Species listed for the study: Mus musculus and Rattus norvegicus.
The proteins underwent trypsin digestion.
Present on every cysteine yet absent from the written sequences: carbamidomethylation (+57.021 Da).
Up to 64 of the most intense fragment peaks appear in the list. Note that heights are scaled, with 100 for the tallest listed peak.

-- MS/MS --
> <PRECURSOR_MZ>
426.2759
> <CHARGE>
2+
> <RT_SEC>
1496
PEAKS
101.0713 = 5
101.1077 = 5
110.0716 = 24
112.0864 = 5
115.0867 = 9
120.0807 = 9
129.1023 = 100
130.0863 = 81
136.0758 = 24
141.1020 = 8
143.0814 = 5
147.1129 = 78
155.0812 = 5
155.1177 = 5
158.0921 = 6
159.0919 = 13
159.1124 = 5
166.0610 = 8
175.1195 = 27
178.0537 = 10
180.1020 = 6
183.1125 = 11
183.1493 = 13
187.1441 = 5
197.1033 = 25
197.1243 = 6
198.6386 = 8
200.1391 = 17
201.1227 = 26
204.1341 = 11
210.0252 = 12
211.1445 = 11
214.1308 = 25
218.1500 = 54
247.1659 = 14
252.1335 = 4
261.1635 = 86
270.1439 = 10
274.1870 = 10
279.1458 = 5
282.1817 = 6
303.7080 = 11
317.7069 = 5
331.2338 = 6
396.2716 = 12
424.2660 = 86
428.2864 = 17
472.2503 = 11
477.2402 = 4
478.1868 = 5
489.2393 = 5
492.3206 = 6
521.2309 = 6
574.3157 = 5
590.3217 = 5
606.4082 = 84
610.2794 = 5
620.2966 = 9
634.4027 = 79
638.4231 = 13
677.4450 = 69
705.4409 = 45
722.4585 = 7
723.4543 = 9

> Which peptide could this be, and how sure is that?
GRPLPLAK - probable, 95%

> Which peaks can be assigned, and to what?
147.1129: y1; 218.1500: y2; 331.2338: y3; 428.2864: y4; 638.4231: y6; 214.1308: b2; 424.2660: b4; 261.1635: b5(2+); 634.4027: b6; 317.7069: b6(2+); 705.4409: b7; 129.1023: y1-H2O; 130.0863: y1-NH3; 200.1391: y2-H2O; 201.1227: y2-NH3; 197.1033: b2-NH3; 396.2716: a4; 606.4082: a6; 677.4450: a7; 183.1493: int(PL-CO); 211.1445: int(PL); 282.1817: int(PLA); 492.3206: int(PLPLA); 101.1077: K immonium; 112.0864: R-NH3 immonium

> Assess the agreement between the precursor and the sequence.
m/z (calc) = 426.2767; error = -1.9 ppm.

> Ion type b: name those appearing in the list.
b2, b4, b5, b6 and b7.

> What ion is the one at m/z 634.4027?
At m/z 634.4027 the ion is b6, which denotes the first 6 residues (GRPLPL), charge 1+.